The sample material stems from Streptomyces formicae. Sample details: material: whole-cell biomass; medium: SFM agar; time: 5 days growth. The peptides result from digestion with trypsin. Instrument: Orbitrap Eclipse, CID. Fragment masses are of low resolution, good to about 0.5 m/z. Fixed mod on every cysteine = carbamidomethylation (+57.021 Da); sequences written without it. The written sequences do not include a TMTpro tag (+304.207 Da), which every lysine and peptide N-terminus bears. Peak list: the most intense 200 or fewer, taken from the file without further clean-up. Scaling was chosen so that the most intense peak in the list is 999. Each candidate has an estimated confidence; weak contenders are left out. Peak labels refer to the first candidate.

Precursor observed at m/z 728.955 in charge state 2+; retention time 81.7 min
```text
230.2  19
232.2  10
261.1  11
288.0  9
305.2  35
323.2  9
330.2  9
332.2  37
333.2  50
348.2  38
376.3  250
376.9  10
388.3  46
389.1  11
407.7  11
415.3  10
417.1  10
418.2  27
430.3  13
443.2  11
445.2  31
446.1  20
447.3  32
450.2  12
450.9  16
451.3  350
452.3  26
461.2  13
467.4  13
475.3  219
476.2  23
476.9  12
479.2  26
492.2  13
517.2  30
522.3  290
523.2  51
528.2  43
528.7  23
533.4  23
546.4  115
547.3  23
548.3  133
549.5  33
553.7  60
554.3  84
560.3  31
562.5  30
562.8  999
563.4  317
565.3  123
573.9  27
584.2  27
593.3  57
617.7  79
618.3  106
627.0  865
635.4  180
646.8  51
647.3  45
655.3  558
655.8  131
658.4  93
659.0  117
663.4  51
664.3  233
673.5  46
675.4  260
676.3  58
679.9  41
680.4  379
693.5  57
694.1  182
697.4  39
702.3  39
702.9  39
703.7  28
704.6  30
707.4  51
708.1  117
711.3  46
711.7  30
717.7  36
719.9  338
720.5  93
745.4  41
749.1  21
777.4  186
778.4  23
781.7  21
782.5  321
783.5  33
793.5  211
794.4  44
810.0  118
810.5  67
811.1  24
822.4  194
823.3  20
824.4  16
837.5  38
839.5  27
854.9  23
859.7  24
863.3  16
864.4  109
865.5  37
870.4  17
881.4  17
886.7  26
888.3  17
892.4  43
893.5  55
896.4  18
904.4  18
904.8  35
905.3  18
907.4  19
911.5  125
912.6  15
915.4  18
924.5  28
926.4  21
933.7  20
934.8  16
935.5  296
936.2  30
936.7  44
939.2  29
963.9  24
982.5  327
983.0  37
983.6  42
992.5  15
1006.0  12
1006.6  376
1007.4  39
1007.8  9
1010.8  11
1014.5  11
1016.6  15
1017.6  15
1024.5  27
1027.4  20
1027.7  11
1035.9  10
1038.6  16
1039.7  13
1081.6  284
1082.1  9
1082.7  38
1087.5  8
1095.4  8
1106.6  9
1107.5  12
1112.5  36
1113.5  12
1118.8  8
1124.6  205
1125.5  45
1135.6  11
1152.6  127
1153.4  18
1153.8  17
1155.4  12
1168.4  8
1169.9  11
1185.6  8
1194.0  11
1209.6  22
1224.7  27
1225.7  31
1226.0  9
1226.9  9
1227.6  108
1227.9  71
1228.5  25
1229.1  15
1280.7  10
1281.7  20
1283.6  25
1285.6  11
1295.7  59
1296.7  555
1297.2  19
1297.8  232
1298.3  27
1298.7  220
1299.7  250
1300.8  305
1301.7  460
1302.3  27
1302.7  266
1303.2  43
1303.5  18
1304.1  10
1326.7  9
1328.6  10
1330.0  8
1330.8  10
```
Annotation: a1 at 348.2, b1 at 376.3, a2 at 447.3, y1 at 451.3, y1 M+1 at 452.3, b2 at 475.3, b2 M+1 at 476.2, y2 at 522.3, y2 M+1 at 523.2, b3 at 546.4, b3 M+1 at 547.3, y3-NH3 at 618.3, y3 at 635.4, a4 at 647.3, b4 at 675.4, b4 M+1 at 676.3, precursor-H2O++ at 719.9, y4 at 782.5, y4 M+1 at 783.5, b5 at 822.4, b5 M+1 at 823.3, y5 at 911.5, y5 M+1 at 912.6, b6 at 935.5, y6 at 982.5, b7 at 1006.6, b7 M+1 at 1007.4, y7 at 1081.6
Best candidate: AVAEFLAK, probability 0.99
PTMs: only the fixed ones | Chemical formula: C56[13C]14H115N11[15N]4O17 | Calculated mass: 1455.8946 Da | Share of listed intensity explained: 28% | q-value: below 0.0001 | Protein match: Putative ntegral membrane protein (KY5_4877, A0A291QEN4) | Location: 38-45 | Organism: Streptomyces formicae | Observed mass: 1455.895 Da